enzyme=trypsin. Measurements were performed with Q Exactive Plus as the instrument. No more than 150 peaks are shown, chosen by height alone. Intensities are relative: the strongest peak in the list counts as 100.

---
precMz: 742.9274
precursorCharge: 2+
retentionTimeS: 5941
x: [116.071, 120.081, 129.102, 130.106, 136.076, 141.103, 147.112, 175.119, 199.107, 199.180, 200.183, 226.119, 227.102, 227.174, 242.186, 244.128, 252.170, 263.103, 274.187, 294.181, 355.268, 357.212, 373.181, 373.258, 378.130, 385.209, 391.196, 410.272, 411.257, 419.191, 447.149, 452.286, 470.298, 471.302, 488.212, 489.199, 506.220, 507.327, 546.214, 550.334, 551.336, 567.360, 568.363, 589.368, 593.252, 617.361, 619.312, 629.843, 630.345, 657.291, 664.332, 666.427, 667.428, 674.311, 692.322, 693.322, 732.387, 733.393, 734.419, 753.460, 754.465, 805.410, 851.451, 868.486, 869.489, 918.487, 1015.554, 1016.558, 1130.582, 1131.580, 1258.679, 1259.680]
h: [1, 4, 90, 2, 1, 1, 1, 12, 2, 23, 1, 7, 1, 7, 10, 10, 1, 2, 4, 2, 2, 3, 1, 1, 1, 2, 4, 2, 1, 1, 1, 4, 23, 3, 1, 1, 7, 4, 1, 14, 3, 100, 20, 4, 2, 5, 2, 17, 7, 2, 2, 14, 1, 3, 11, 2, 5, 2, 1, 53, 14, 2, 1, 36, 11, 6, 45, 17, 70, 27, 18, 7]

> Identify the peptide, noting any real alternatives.
LLKDFDSVPPVVR
Conf.: 0.99
Competing matches: n/a

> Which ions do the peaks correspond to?
175.12 is y1 | 274.19 is y2 | 373.26 is y3 | 567.36 is y5 | 666.43 is y6 | 753.46 is y7 | 868.49 is y8 | 1130.58 is y10 | 1258.68 is y11 | 629.84 is y11^2 | 227.17 is b2 | 355.27 is b3 | 470.30 is b4 | 617.36 is b5 | 732.39 is b6 | 918.49 is b8 | 1015.55 is b9 | 550.33 is y5-NH3 | 851.45 is y8-NH3 | 452.29 is b4-H2O | 199.18 is a2 | 589.37 is a5 | 734.42 is precursor-NH3^2 | 242.19 is int(LK) | 244.13 is int(KD) | 263.10 is int(DF) | 294.18 is int(VPP) | 357.21 is int(LKD) | 378.13 is int(DFD) | 391.20 is int(KDF) | 506.22 is int(KDFD) | 120.08 is F immonium | 200.18 is a2 iso1 | 471.30 is b4 iso1 | 551.34 is y5-NH3 iso1 | 568.36 is y5 iso1 | 630.35 is y11^2 iso1 | 667.43 is y6 iso1 | 733.39 is b6 iso1 | 754.47 is y7 iso1 | 869.49 is y8 iso1 | 1016.56 is b9 iso1 | 1131.58 is y10 iso1 | 1259.68 is y11 iso1

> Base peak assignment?
m/z 567.360, ion y5, the last 5 residues (PPVVR), charge 1+.